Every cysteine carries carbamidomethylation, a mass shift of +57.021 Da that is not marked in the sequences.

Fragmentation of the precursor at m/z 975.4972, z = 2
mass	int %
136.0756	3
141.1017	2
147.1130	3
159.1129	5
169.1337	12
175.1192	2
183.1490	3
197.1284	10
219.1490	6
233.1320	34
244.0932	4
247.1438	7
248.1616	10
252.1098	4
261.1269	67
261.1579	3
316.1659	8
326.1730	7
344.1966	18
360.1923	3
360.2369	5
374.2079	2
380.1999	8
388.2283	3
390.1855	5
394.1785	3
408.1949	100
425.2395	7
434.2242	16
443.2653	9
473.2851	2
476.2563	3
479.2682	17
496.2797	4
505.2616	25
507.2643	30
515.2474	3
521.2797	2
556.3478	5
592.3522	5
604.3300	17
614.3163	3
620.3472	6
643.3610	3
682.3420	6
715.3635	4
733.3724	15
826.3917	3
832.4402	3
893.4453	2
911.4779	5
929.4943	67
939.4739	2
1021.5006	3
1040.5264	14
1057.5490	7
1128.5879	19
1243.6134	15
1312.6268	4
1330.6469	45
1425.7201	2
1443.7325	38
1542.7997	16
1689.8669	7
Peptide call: M[+15.9949]LFVLSDAQPVEVAGETK
Certainty: confident, 99%
Formula: C86H140N20O29S
Monoisotopic mass: 1948.9816 Da
Precursor error: -0.9 ppm
Backbone bonds with an ion: 15 of 17
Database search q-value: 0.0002
Protein match: Cupin type-2 domain-containing protein (BJF96_g7745, A0A2J8BW10)
Location: 155-172
Observed mass: 1948.980 Da
Peak identities:
  408.1949 b3
  929.4943 y9
  261.1269 b2
  1330.6469 y13
  1443.7325 y14
  233.1320 a2
  507.2643 b4
  505.2616 y5
  1128.5879 y11
  344.1966 b3-64
  479.2682 a4
  604.3300 y6
  1542.7997 y15
  434.2242 y4
  1243.6134 y12
  733.3724 y7
  1040.5264 y10-17
  248.1616 y2
  197.1284 b2-64
  443.2653 b4-64
  380.1999 a3
  326.1730 int. PVE
  1689.8669 y16
  247.1438 int. FV
  1057.5490 y10
  425.2395 int. PVEV
  219.1490 int. FV-28
  620.3472 b5
  556.3478 b5-64
  911.4779 y9-18
  592.3522 a5
  390.1855 b3-18
  1312.6268 y13-18
  715.3635 y7-18
  496.2797 int. PVEVA
  832.4402 y8
  261.1579 int. LF
  147.1130 y1
  1021.5006 b9
  1425.7201 y14-18
  893.4453 b8

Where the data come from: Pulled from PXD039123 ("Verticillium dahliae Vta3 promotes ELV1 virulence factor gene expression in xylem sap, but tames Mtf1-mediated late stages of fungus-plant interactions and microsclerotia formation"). Sample: Verticillium dahliae JR2. Experimental condition: strain: JR2; material: mycelium; medium: potato dextrose medium; time: 5 days growth; extract: GFP-Trap pull-down eluate. Enzymatic digestion was performed using trypsin. Instrument for these spectra: Q Exactive HF. Where isotope peaks gave a fragment's charge, it was converted to its singly charged m/z.